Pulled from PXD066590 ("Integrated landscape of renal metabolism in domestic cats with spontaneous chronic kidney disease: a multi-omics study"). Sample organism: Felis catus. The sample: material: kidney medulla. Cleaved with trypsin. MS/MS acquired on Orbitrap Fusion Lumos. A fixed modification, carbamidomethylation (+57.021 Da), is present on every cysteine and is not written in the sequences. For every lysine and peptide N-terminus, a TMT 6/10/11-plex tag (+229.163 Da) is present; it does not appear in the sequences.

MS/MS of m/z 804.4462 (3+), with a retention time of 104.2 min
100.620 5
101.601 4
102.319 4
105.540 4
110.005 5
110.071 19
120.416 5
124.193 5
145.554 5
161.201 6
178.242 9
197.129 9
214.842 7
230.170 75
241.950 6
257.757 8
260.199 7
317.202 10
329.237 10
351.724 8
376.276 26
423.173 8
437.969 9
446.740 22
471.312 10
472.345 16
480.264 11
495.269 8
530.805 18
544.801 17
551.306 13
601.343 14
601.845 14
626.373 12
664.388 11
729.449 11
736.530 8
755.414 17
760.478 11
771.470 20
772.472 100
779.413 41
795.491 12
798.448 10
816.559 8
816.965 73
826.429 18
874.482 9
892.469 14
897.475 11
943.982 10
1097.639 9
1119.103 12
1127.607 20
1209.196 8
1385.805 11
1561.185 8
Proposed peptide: SYALN(deam)GKEEAEAALEK (0.99)
Modified residues: deamidation on N5
Monoisotopic mass: 2410.3200 Da
Bond coverage: 8 of 15
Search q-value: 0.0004
From protein: Regulator of microtubule dynamics protein 3 (RMDN3, A0ABI7XJ25)
Position in protein: 322-337
Species: Felis catus
Order not fixed by the main ion series: G6-E11, L14-E15
Peak assignments: 230.17 = cleaved tag; 317.20 = b1; 376.28 = y1; 480.26 = b2; 551.31 = b3; 664.39 = b4; 760.48 = y5; 779.41 = b5; 798.45 = prec-H2O^3; 816.97 = y11^2; 826.43 = b11^2; 874.48 = y12^2; 897.48 = b13^2